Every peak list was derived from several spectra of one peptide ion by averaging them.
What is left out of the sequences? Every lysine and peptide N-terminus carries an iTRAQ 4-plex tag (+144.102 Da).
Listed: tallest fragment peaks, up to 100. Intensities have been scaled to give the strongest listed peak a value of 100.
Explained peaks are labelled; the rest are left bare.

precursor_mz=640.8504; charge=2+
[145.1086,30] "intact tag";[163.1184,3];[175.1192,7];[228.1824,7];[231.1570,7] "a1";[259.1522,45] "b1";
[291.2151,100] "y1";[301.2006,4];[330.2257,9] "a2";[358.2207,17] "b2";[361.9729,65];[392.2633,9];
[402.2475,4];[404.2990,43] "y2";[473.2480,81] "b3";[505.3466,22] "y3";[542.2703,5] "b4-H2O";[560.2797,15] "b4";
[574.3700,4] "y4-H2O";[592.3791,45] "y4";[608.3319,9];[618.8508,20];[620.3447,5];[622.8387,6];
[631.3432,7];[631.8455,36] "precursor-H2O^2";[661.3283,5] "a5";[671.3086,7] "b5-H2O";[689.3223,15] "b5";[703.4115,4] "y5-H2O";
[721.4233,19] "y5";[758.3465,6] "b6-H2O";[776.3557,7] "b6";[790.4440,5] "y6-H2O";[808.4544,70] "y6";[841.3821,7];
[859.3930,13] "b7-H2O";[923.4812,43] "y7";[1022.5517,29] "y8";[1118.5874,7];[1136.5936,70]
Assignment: NVDSESTLK, almost certain, 99%
Molecular formula: C48[13C]6H93N13[15N]2O20 | Calculated monoisotopic mass: 1279.6863 Da | Cleavages seen: 8 of 8 | Stretches of unproven order: none

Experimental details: Biological source: Plasmodium falciparum. Fragmentation by HCD.